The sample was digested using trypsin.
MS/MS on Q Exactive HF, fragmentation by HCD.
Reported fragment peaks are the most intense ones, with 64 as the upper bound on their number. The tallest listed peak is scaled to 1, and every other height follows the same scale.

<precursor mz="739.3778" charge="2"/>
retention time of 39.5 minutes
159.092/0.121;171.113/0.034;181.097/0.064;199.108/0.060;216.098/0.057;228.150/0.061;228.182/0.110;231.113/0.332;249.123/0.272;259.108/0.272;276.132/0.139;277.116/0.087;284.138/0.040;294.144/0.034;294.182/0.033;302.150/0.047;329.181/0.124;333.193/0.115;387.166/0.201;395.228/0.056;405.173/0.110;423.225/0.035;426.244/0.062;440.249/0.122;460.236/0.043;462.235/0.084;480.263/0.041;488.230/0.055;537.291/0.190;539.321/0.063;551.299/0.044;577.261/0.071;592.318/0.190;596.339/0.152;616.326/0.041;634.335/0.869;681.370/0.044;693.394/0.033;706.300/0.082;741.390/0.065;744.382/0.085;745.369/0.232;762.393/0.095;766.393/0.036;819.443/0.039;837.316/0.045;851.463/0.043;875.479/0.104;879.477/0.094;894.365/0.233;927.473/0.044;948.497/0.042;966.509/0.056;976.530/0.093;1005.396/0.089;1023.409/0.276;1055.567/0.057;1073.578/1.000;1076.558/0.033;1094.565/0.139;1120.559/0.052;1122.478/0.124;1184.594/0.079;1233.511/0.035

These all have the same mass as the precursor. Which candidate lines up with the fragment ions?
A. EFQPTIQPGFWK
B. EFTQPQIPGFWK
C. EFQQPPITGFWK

EFQPTIQPGFWK, labeled A.

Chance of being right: 0.99
Matched peaks:
333.193	y2
480.263	y3
537.291	y4
634.335	y5
762.393	y6
875.479	y7
976.530	y8
1073.578	y9
277.116	b2
405.173	b3
745.369	y6-17
1055.567	y9-18
1184.594	y10-17
592.318	y10-18(2+)
259.108	b2-18
387.166	b3-18
249.123	a2
171.113	int(PT-28)
181.097	int(PT-18)
199.108	int(PT)
276.132	int(FQ)
302.150	int(PGF)
440.249	int(QPTI)
488.230	int(PGFW)
159.092	imm(W)
Probably mixed in: KAEPLGPWSQVEGMEDWEK/3 at m/z 739.35, with b3 329.181, y3 462.235, b5 539.321, y4 577.261, b6 596.339, b7 693.394, y5 706.300, b8 879.477, y7 894.365, b9 966.509, y8 1023.409, b10 1094.565, y9 1122.478